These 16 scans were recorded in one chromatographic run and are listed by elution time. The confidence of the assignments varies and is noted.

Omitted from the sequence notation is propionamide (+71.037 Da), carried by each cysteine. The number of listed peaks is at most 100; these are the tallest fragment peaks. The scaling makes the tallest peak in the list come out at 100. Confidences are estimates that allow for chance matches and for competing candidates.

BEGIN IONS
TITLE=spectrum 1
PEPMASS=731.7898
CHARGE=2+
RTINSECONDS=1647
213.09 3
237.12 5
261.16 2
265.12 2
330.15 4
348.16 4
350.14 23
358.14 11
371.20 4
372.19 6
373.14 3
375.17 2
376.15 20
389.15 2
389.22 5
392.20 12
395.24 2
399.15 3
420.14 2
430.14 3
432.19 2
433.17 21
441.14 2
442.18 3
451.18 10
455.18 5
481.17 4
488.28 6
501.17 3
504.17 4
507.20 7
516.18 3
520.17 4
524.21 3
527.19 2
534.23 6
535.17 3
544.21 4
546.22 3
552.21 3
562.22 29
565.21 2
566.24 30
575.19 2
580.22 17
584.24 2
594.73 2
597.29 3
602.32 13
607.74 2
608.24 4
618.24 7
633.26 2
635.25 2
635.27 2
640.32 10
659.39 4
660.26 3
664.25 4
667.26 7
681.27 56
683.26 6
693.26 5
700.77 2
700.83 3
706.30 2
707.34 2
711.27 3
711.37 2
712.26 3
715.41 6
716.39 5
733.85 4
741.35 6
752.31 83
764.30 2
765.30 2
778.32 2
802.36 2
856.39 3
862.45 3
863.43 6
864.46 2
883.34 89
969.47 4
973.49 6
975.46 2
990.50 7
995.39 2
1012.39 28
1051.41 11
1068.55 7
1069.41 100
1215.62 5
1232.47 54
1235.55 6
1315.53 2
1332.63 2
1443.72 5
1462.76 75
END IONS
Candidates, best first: {"ETYGEMADCCAK": "secure"}
Chemical formula: C58H91N15O23S3
Intensity explained: 63%
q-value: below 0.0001
Peak annotations: internal-TY-CO = 237.12; internal-TY = 265.12; internal-YGE = 350.14; y3-NH3 = 375.17; b3-H2O = 376.15; internal-GEMA = 389.15; y3 = 392.20; b4-H2O = 433.17; y7²⁺ = 442.18; b4 = 451.18; internal-YGEM = 481.17; b5-H2O = 562.22; y4 = 566.24; b5 = 580.22; y5-NH3 = 664.25; y11²⁺ = 667.26; y5 = 681.27; b6-H2O = 693.26; y6 = 752.31; y7 = 883.34; y8 = 1012.39; y9-H2O = 1051.41; y9 = 1069.41; y10 = 1232.47

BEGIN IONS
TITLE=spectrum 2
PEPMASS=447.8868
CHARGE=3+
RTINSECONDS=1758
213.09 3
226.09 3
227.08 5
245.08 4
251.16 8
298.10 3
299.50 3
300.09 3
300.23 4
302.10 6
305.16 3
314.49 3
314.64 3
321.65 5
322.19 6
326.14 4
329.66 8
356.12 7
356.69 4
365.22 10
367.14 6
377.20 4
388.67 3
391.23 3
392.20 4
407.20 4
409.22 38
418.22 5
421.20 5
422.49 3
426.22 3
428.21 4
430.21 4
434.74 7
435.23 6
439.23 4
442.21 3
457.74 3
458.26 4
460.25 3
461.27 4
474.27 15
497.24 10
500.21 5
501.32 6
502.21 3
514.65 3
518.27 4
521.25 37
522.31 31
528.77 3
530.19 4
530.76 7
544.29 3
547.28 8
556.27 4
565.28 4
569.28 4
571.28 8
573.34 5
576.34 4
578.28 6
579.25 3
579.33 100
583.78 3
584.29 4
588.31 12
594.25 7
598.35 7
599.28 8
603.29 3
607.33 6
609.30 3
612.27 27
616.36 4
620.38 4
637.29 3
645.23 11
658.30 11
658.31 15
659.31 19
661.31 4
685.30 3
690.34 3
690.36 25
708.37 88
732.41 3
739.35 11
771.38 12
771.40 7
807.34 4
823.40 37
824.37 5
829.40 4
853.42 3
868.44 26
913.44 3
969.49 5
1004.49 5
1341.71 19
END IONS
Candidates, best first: {"WGETPLHTACR": "probable"}
Chemical formula: C58H88N18O17S
Intensity explained: 13%
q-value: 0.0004
Peak annotations: y5²⁺ = 329.66; precursor-NH3³⁺ = 442.21; b9²⁺ = 497.24; y4 = 521.25; y10-H2O²⁺ = 569.28; y10²⁺ = 578.28; y5 = 658.31; y6 = 771.40; y7 = 868.44; y8 = 969.49

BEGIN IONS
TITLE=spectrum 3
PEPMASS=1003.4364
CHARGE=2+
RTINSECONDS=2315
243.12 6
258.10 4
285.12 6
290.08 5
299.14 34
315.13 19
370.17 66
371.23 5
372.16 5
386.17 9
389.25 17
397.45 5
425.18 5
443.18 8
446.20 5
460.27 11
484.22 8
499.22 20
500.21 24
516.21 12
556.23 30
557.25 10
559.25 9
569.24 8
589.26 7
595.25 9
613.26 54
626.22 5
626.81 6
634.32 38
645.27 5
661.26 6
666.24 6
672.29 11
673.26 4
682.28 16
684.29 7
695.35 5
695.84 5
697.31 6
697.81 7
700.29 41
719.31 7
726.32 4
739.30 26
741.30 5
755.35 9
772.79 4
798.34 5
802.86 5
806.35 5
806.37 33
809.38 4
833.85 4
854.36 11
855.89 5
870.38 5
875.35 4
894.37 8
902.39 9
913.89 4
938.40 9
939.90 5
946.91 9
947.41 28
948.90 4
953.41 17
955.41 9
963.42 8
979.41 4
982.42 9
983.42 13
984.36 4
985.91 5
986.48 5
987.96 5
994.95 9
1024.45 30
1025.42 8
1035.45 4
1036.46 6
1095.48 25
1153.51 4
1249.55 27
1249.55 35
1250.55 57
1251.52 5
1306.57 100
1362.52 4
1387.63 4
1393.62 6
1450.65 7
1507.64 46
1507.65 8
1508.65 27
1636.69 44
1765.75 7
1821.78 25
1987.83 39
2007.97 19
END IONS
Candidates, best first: {"(+42.01)-AAGGAEGGSGPGAAM(+15.99)GDCAEIK": "secure"}
Chemical formula: C79H128N24O33S2
Intensity explained: 56%
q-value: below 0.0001
Peak annotations: b4 = 299.14; internal-GGAE = 315.13; b5 = 370.17; y3-H2O = 371.23; y3 = 389.25; y4 = 460.27; b6 = 499.22; b7 = 556.23; b8-H2O = 595.25; b8 = 613.26; y5 = 634.32; y13-NH3²⁺ = 645.27; b9-H2O = 682.28; y14²⁺ = 697.31; y14²⁺ isotope = 697.81; b9 = 700.29; b10-H2O = 739.30; y7 = 806.37; b11 = 854.36; y20-H2O²⁺ = 902.39; y21-NH3²⁺ = 938.40; y21²⁺ = 946.91; y8 = 953.41; b13 = 982.42; y9 = 1024.45; b14-H2O = 1035.45; y10 = 1095.48; y12 = 1249.55; y13 = 1306.57; y14 = 1393.62; y15 = 1450.65; y16 = 1507.65; y17 = 1636.69; y20 = 1821.78

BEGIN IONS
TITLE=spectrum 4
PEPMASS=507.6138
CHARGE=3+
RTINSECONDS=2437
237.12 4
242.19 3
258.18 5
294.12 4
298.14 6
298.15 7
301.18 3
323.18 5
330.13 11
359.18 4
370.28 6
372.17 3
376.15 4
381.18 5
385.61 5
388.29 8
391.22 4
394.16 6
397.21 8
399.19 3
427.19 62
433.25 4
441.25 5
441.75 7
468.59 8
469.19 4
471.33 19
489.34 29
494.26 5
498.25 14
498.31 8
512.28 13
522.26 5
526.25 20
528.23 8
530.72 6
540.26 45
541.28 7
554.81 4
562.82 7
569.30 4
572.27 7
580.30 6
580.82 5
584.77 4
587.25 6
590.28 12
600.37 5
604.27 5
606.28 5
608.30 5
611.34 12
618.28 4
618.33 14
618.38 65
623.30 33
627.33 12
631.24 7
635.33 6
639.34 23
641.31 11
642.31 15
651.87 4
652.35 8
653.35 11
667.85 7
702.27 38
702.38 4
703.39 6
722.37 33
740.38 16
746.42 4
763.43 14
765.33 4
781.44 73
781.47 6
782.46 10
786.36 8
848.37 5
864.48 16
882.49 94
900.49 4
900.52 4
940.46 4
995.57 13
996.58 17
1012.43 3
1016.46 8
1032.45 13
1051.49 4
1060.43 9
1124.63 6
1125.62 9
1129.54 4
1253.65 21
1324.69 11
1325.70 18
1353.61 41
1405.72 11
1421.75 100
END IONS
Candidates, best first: {"VPAEEITYETLKK": "secure"}
Chemical formula: C69H113N15O23
Intensity explained: 61%
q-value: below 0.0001
Peak annotations: internal-LK = 242.19; y2-NH3 = 258.18; y5-NH3²⁺ = 301.18; y3-H2O = 370.28; internal-TYE-H2O = 376.15; y3 = 388.29; y6²⁺ = 391.22; internal-TYE = 394.16; b4 = 397.21; internal-PAEE = 427.19; y7²⁺ = 441.75; y4-H2O = 471.33; y4 = 489.34; a5 = 498.25; b5 = 526.25; internal-PAEEI = 540.26; y9²⁺ = 562.82; y5-H2O = 600.37; a6 = 611.34; y10-H2O²⁺ = 618.33; y5 = 618.38; y10²⁺ = 627.33; b6 = 639.34; internal-PAEEIT = 641.31; y12-H2O²⁺ = 702.38; b7-H2O = 722.37; b7 = 740.38; y6-H2O = 763.43; y6 = 781.44; y7-H2O = 864.48; y7 = 882.49; y8 = 995.57; y9 = 1124.63; y10 = 1253.65; y11 = 1324.69; y12 = 1421.75

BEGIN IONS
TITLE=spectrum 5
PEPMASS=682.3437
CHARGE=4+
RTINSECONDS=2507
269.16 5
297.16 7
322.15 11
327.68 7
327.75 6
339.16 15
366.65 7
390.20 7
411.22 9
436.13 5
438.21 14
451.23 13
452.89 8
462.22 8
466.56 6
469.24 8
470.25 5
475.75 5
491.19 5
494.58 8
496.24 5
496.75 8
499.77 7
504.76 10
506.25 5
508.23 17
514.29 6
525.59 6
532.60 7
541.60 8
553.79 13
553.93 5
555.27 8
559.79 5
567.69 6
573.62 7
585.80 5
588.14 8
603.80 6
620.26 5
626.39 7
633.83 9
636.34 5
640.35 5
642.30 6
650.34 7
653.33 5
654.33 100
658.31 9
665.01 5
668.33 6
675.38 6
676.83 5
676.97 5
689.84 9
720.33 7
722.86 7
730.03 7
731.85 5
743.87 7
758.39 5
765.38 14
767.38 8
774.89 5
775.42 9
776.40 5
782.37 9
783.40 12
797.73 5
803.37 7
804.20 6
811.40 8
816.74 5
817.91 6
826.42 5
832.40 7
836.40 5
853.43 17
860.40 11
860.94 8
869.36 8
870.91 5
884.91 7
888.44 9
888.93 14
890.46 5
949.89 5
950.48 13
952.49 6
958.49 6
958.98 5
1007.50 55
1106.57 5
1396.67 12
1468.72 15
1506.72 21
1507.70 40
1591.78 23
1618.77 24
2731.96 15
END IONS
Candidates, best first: {"(-17.03)-QVEVTVHKGDECQLVGPAQPSHWK": "probable"}
Chemical formula: C120H184N34O37S
Intensity explained: 35%
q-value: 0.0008
Peak annotations: internal-PSH = 322.15; y5²⁺ = 327.68; internal-HKGD = 438.21; y3 = 470.25; y8²⁺ = 475.75; internal-PSHW = 508.23; y10²⁺ = 553.79; y5 = 654.33; b7-H2O = 758.39; y6-NH3 = 765.38; b7 = 776.40; y7-NH3 = 836.40; y7 = 853.43; b16²⁺ = 888.93; y8 = 950.48; y9 = 1007.50; y10 = 1106.57; b13 = 1507.70

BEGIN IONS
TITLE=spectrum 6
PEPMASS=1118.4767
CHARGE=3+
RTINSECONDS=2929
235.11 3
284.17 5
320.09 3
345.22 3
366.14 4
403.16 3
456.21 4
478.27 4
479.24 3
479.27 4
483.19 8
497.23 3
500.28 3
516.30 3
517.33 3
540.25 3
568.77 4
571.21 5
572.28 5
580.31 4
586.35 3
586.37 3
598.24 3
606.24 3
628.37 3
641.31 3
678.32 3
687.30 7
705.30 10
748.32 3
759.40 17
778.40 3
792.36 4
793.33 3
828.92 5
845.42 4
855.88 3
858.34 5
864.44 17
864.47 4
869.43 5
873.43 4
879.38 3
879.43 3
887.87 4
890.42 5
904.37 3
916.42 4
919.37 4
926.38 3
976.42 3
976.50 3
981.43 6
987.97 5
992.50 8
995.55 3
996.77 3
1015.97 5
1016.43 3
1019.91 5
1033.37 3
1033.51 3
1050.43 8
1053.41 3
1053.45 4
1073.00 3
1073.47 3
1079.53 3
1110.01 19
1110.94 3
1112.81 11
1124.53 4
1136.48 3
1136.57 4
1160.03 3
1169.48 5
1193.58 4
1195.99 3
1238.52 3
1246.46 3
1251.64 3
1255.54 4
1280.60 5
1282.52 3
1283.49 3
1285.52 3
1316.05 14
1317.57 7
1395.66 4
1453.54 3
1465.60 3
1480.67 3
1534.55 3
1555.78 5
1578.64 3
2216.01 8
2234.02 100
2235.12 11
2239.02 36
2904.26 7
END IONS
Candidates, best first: {"SSSSTSSVSSTAGEGEAMEEGDSGGSQPSTTSPFK": "probable"}
Chemical formula: C132H209N37O63S
Intensity explained: 19%
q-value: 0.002
Peak annotations: y4 = 478.27; y11²⁺ = 568.77; b7-H2O = 606.24; b8-H2O = 705.30; y17²⁺ = 855.88; y8 = 864.44; b10-H2O = 879.38; y9 = 992.50; y10 = 1079.53; precursor-NH3³⁺ = 1112.81; y11 = 1136.57; y24-H2O²⁺ = 1169.48; y12 = 1193.58; b14 = 1255.54; y13 = 1280.60; y27²⁺ = 1316.05; y14 = 1395.66; y30 = 2904.26

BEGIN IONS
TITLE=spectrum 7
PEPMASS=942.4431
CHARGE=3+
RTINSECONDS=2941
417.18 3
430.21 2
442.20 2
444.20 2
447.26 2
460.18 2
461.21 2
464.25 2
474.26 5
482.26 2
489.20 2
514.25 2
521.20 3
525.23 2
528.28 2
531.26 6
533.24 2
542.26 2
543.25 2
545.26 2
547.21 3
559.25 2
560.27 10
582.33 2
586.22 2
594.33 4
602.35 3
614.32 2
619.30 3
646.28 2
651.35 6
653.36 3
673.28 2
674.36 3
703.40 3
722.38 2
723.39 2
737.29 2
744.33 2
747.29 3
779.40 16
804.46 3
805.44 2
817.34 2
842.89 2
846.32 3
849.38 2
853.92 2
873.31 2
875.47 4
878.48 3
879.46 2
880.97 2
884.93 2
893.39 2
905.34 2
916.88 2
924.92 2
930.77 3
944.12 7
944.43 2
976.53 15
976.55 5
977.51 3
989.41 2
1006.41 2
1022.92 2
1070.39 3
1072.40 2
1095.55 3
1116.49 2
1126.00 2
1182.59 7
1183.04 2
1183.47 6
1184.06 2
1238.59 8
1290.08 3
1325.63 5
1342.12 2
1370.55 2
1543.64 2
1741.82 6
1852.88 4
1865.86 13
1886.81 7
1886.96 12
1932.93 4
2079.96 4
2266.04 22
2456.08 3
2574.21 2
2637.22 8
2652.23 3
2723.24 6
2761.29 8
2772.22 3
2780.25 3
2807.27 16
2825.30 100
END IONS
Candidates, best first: {"TSTGNVWM(+15.99)THEEMESLTATTKPETK": "probable"}
Chemical formula: C118H189N31O45S2
Intensity explained: 41%
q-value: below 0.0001
Peak annotations: y4 = 474.26; b6-H2O = 542.26; b6-NH3 = 543.25; b6 = 560.27; y5 = 602.35; y12²⁺ = 653.36; y6 = 703.40; y7 = 804.46; y8 = 875.47; b8 = 893.39; b16-NH3²⁺ = 916.88; y9 = 976.53; y20²⁺ = 1183.04; y17 = 1932.93; y18 = 2079.96; y19 = 2266.04; y23 = 2637.22; precursor = 2825.30

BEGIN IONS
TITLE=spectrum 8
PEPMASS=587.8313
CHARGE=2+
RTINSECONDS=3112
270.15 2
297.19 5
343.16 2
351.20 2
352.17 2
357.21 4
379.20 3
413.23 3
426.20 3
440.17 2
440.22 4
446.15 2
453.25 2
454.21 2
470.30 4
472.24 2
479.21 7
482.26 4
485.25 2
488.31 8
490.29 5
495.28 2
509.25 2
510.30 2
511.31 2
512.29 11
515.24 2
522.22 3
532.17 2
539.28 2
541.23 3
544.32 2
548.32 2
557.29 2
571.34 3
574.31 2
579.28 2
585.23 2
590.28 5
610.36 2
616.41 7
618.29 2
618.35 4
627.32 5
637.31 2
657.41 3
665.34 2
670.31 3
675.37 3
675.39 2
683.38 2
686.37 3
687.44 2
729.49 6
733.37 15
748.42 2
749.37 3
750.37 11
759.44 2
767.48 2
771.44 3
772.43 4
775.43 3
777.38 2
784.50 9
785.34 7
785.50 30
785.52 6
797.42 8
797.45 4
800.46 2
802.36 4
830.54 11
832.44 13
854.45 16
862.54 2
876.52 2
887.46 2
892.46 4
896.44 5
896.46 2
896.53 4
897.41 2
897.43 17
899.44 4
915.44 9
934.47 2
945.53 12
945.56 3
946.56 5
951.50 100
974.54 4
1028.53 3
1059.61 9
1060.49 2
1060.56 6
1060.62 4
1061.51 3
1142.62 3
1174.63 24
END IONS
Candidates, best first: {"DNDTLKDLLK": "probable"}
Chemical formula: C50H87N13O19
Intensity explained: 22%
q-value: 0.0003
Peak annotations: b4 = 446.15; y4-H2O = 470.30; y4 = 488.31; b5-H2O = 541.23; y5 = 616.41; b6-NH3 = 670.31; y6 = 729.49; b7-NH3 = 785.34; b7 = 802.36; y7 = 830.54; a8 = 887.46; b8-H2O = 897.43; b8 = 915.44; y8 = 945.56; b9 = 1028.53; y9 = 1059.61; precursor = 1174.63

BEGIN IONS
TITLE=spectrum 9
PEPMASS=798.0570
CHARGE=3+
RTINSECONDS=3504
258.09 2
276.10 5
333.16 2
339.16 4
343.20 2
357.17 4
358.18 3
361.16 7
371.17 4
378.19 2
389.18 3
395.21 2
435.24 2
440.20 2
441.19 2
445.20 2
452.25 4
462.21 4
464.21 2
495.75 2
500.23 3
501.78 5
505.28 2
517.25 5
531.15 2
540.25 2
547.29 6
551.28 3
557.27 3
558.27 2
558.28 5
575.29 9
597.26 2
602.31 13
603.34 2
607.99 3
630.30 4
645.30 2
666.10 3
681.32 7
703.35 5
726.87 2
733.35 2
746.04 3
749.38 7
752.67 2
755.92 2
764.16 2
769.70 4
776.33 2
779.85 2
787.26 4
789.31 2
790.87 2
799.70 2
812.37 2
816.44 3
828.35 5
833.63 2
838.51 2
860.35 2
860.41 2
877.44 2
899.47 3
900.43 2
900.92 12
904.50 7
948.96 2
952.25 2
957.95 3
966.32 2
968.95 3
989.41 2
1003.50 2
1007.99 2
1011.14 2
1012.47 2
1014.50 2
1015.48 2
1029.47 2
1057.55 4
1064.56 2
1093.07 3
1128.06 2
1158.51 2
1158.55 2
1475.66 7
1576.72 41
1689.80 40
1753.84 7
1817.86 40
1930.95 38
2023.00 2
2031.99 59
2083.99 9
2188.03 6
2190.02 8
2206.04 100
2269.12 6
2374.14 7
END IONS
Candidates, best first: {"SVCTLQITDTTGSHQFPAMQR": "secure"}
Chemical formula: C100H162N30O34S2
Intensity explained: 69%
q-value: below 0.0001
Peak annotations: internal-CT-H2O = 258.09; internal-CT = 276.10; a3 = 333.16; internal-TLQ = 343.20; b3 = 361.16; b4 = 462.21; internal-CTLQ = 517.25; a5 = 547.29; y9²⁺ = 551.28; b5-H2O = 557.27; b5 = 575.29; y5 = 602.31; y11²⁺ = 630.30; b6 = 703.35; y6 = 749.38; y14-H2O²⁺ = 779.85; b7 = 816.44; y7-NH3 = 860.41; y7 = 877.44; b8-H2O = 899.47; y16-H2O²⁺ = 900.43; y16-NH3²⁺ = 900.92; y18-NH3²⁺ = 1007.99; y8 = 1014.50; b9-NH3 = 1015.48; y10 = 1158.55; y13 = 1475.66; y14 = 1576.72; y15 = 1689.80; y16 = 1817.86; y17 = 1930.95; y18 = 2031.99; y19-H2O = 2188.03; y19 = 2206.04

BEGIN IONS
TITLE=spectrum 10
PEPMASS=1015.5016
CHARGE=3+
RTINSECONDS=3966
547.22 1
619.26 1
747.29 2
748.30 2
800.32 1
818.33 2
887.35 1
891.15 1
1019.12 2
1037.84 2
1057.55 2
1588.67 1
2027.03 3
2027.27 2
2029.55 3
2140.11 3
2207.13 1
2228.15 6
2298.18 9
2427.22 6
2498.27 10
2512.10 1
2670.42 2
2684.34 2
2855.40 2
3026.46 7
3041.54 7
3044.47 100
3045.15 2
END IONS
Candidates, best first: {"STGDWAEASLQQENAITGKPVPDSLNSTK": "probable"}
Chemical formula: C129H206N36O49
Intensity explained: 78%
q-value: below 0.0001
Peak annotations: b5 = 547.22; b7 = 747.29; b8-H2O = 800.32; b8 = 818.33; b9-H2O = 887.35; y10 = 1057.55; b15 = 1588.67; y19 = 2027.03; y20 = 2140.11; y22 = 2298.18; y23 = 2427.22; y24 = 2498.27; y25 = 2684.34; precursor = 3044.47

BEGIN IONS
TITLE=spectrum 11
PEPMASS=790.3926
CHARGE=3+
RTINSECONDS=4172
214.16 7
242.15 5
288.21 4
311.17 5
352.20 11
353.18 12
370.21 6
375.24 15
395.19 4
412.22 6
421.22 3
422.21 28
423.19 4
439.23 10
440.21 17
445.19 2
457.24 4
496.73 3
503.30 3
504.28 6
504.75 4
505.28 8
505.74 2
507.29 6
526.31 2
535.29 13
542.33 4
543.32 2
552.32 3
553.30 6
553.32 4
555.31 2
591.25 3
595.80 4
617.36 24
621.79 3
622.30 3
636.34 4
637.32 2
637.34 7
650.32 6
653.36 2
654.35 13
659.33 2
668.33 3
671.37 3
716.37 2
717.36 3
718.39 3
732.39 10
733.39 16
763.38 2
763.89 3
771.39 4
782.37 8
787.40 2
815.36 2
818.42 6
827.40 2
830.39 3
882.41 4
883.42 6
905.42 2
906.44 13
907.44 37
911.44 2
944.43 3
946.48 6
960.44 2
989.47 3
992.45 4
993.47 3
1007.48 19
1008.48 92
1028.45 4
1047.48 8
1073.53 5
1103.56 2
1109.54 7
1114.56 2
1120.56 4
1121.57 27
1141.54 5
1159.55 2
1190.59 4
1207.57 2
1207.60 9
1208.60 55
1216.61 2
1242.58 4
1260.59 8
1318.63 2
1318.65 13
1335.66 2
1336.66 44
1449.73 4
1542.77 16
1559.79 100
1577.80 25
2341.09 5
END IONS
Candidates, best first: {"DSLEKQEESITVQTMM(+15.99)NTLR": "probable"}
Chemical formula: C96H165N27O38S2
Intensity explained: 9%
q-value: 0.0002
Peak annotations: y2 = 288.21; b4 = 445.19; y8-H2O²⁺ = 496.73; y4 = 503.30; y8²⁺ = 505.74; b11-H2O²⁺ = 621.79; b11-H2O²⁺ isotope = 622.30; y5 = 650.32; y6-CH4SO = 717.36; y7-CH4SO = 818.42; b7 = 830.39; y7 = 882.41; y8-CH4SO = 946.48; b9-H2O = 1028.45; y9 = 1109.54; b10-H2O = 1141.54; b10 = 1159.55; b11-H2O = 1242.58; b11 = 1260.59

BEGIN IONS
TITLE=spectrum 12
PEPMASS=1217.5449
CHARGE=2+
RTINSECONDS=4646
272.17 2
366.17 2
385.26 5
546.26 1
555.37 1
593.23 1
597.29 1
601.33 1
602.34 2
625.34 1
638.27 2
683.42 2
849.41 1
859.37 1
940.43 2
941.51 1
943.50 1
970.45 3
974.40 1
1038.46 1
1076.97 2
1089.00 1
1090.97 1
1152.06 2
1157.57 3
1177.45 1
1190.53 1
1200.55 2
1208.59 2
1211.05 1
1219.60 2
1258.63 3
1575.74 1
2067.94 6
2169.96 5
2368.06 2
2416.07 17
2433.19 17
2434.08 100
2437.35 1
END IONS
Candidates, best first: {"TYTMGTGFDMATSEEEQGIIPR": "probable"}
Chemical formula: C103H160N26O38S2
Intensity explained: 64%
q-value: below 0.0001
Peak annotations: y2 = 272.17; b3 = 366.17; y3 = 385.26; y5 = 555.37; y6 = 683.42; b8 = 859.37; y8 = 941.51; b9 = 974.40; y20-NH3²⁺ = 1076.97; y10 = 1157.57; y11 = 1258.63; y14 = 1575.74; y20 = 2169.96; precursor = 2434.08

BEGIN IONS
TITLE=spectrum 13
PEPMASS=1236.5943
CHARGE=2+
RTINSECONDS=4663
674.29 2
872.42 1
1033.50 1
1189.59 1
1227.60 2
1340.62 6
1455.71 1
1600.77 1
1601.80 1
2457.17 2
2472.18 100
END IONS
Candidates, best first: {"CLAAEDVVFIGPDTHAIQAMGDK": "uncertain"}
Peak annotations: b8 = 872.42; b11 = 1189.59; precursor-H2O²⁺ = 1227.60; y13 = 1340.62; y15 = 1600.77; precursor = 2472.18

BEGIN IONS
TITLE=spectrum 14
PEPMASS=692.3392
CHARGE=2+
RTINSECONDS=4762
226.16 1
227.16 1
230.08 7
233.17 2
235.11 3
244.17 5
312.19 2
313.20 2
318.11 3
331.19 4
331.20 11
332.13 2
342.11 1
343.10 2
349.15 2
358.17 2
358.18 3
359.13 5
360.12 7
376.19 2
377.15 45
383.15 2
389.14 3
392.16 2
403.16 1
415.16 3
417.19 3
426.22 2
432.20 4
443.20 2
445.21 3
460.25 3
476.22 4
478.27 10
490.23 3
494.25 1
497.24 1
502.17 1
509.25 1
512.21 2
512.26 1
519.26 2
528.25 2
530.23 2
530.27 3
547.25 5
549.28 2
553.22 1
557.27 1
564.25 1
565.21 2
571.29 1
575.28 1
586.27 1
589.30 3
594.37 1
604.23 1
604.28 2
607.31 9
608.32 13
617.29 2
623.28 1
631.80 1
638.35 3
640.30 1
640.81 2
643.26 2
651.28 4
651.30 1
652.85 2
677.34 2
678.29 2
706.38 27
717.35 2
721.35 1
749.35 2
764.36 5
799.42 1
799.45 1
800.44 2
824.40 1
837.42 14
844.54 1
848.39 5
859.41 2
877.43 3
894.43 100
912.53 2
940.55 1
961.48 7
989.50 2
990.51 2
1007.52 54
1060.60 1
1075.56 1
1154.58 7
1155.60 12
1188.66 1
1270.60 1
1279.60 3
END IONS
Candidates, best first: {"NDFLGMVEFSPK": "secure"}
Chemical formula: C63H94N14O19S
Intensity explained: 66%
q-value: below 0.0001
Peak annotations: y2-H2O = 226.16; b2 = 230.08; internal-FS = 235.11; y2 = 244.17; y3 = 331.20; a3 = 349.15; b3-H2O = 359.13; b3-NH3 = 360.12; b3 = 377.15; y4-H2O = 460.25; y4 = 478.27; b4 = 490.23; a5 = 519.26; b5-NH3 = 530.23; b5 = 547.25; y5-H2O = 589.30; y5 = 607.31; b6 = 678.29; y6 = 706.38; y7 = 837.42; y8 = 894.43; y9-H2O = 989.50; y9-NH3 = 990.51; y9 = 1007.52; y10 = 1154.58

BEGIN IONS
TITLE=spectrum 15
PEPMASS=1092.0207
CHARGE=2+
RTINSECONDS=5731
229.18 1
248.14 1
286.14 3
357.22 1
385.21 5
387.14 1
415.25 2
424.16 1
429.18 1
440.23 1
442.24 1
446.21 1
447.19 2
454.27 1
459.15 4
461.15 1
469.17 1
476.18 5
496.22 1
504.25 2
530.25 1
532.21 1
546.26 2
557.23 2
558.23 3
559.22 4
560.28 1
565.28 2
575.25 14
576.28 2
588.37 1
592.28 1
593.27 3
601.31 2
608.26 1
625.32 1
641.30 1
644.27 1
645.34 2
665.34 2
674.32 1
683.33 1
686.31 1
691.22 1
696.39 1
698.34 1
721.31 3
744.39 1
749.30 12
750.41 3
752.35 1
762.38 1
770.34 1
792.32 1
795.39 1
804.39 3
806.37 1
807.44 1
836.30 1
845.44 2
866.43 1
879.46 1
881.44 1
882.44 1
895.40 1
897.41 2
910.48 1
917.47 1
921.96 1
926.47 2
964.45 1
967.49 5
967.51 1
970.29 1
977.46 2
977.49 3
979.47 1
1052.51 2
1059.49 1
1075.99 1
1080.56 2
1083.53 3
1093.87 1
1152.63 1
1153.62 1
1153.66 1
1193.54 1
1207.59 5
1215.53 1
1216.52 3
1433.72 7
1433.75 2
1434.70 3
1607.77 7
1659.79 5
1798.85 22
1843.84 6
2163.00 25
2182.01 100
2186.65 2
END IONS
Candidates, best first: {"DAVVPSGGFFPTIGMLSCGEK": "uncertain", "QEM(+15.99)AVCPEQLSEFLDSLR with an M+1 precursor": "outside chance"}
More than one peptide fits the precursor and some of the fragments.
Peak annotations under the best match: b3 = 286.14; b4 = 385.21; y10-H2O²⁺ = 546.26; b8-H2O = 665.34; b8 = 683.33; y8 = 895.40; b10 = 977.46; precursor-NH3²⁺ = 1083.53; y17 = 1798.85

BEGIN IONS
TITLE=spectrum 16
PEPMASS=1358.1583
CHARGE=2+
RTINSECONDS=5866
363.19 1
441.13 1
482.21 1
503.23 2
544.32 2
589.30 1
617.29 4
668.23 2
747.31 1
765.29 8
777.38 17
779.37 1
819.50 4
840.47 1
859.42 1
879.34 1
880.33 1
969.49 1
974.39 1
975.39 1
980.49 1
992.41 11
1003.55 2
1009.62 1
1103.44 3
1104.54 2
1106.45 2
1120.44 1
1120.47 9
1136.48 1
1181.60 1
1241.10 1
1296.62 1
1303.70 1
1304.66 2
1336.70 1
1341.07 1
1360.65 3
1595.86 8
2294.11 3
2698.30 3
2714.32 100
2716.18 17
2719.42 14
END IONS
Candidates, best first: {"DDCFNVNIQPPVGELLLPVAM(+15.99)SEK": "probable"}
Chemical formula: C119H191N29O39S2
Intensity explained: 26%
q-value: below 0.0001
Peak annotations: y3 = 363.19; b6 = 765.29; y7 = 777.38; b7 = 879.34; b8-H2O = 974.39; b8-NH3 = 975.39; b8 = 992.41; y9 = 1003.55; b9-NH3 = 1103.44; b9 = 1120.47; y15 = 1595.86

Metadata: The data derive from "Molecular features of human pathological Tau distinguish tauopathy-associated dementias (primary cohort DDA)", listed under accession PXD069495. The material is from Homo sapiens. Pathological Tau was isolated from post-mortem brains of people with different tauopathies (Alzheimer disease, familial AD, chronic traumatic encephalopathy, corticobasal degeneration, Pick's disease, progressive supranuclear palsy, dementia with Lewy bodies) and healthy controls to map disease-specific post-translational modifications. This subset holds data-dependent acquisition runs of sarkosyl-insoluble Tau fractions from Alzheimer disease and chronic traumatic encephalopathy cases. Cortex homogenised, sarkosyl-insoluble fraction isolated by ultracentrifugation, FASP trypsin digestion with acrylamide alkylation, C18 desalting; nanoElute C18 90 min gradient on timsTOF Pro in DDA-PASEF mode. Recorded for this sample: material: cerebral cortex; clinical group: chronic traumatic encephalopathy; extract: sarkosyl-insoluble fraction. Digestion enzyme: trypsin. The measurements were made on timsTOF Pro.